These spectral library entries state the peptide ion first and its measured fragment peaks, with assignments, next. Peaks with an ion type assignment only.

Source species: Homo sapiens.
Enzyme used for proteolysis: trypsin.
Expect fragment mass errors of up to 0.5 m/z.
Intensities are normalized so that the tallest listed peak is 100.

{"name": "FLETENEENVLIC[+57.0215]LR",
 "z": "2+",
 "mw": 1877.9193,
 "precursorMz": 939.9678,
 "ions": [[448.16, 100, "y3"], [449.25, 10, "y3 isotope"], [561.35, 53, "y4"], [674.33, 70, "y5"], [675.37, 21, "y5 isotope"], [717.37, 11, "b6-NH3"], [773.50, 22, "y6"], [845.48, 18, "b7-H2O"], [887.54, 31, "y7"], [1187.52, 11, "b10-H2O"], [1188.45, 25, "b10-NH3"], [1205.57, 38, "b10"], [1259.69, 40, "y10"], [1260.70, 14, "y10 isotope"], [1301.59, 13, "b11-NH3"], [1318.53, 17, "b11"], [1388.81, 10, "y11"], [1413.72, 16, "b12-H2O"], [1431.66, 48, "b12"], [1432.55, 19, "b12 isotope"], [1489.74, 16, "y12"], [1490.56, 14, "y12 isotope"]]}
Estimated probability: 0.99

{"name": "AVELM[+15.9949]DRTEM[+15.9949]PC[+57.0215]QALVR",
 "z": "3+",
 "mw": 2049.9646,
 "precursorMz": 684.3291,
 "ions": [[416.21, 14, "b7++"], [422.40, 46, "y7++"], [495.87, 11, "y8++"], [604.82, 48, "b10++"], [675.61, 49, "b6"], [746.74, 44, "y12++ or y6"], [820.14, 45, "y13++"], [843.50, 48, "y7"], [876.85, 100, "y14++"], [932.46, 42, "b8"], [941.31, 83, "y15++"], [1208.59, 11, "b10"]]}
Estimated probability: 0.99